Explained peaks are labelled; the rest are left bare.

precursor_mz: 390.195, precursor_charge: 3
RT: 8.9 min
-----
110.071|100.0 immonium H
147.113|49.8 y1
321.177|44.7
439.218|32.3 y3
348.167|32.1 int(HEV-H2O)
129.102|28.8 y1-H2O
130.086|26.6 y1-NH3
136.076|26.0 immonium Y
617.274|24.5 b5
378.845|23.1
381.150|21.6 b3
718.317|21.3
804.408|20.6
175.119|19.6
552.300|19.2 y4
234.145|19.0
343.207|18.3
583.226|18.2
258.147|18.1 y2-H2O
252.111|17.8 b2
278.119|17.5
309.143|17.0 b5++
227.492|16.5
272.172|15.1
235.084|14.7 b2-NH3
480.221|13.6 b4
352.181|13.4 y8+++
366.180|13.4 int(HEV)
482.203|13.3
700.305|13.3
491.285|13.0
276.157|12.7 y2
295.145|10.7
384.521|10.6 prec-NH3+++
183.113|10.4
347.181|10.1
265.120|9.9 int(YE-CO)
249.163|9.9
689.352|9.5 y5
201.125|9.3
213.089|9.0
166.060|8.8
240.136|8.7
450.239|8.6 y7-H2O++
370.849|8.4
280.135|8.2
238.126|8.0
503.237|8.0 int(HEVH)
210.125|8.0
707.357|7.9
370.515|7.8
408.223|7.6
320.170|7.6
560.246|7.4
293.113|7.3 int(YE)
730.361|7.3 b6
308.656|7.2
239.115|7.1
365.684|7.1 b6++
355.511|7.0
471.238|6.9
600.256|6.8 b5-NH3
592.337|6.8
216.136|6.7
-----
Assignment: NHEVHIYEK
Confidence: almost certain
Theoretical neutral mass: 1167.5673 Da
Explained intensity: 55%
Bond coverage: 8 of 8
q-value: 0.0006
Termini: one end was not made by the enzyme
Order not fixed by the main ion series: none

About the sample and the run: Organism of origin: Bos taurus. Sample conditions: strain: Holstein; material: rumen epithelium. Protein cleavage by trypsin. Mass spectrometer: Q Exactive HF. Fragmentation method: HCD.